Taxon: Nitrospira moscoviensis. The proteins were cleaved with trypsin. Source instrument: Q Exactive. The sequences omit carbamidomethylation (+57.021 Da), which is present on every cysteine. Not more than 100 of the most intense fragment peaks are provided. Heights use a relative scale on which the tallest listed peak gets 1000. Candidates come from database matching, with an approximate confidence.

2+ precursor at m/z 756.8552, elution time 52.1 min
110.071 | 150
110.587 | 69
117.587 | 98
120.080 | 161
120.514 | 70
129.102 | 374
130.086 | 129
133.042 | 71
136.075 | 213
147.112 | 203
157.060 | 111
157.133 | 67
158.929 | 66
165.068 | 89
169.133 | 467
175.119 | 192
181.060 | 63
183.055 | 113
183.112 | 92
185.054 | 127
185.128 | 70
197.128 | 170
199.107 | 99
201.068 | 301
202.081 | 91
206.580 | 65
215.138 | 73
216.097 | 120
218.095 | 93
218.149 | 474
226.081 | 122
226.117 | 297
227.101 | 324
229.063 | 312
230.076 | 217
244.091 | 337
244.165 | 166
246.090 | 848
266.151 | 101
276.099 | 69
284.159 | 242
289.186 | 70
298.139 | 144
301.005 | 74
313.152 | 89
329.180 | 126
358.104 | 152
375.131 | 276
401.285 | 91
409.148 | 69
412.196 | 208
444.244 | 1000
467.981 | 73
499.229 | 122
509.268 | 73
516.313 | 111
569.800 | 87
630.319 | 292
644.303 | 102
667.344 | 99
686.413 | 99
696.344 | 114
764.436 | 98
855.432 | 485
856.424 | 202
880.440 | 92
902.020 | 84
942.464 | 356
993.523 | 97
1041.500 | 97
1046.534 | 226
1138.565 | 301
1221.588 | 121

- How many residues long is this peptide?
  Residue count: 13.

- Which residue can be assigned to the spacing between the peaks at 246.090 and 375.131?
  Difference 129.041, in line with glutamate (E) (residue mass 129.043).

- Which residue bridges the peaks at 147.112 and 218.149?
  It works out to 71.037, which fits alanine (A) (residue mass 71.037).

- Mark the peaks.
  444.244 = y(4); 246.090 = b(2); 855.432 = y(7); 218.149 = y(2); 129.102 = y(1)-H2O; 942.464 = y(8); 229.063 = b(2)-NH3; 630.319 = y(5); 375.131 = b(3); 284.159 = PVS internal; 412.196 = PQW internal; 147.112 = y(1); 358.104 = b(3)-NH3; 298.139 = PEA internal; 130.086 = y(1)-NH3; 329.180 = y(3)-H2O; 499.229 = SPQW internal; 266.151 = PVS-H2O internal; 218.095 = a(2); 313.152 = SPQ internal; 569.800 = y(10)(2+); 509.268 = PVSPQ internal

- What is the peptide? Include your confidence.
  1. MNEPVSPQWPEAK, 99%

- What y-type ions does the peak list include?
  y1, y2, y4, y5, y7, y8 and y10.

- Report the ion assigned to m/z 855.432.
  That peak, m/z 855.432, is y(7): the last 7 residues (PQWPEAK), charge 1+.

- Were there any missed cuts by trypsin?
  No site was missed.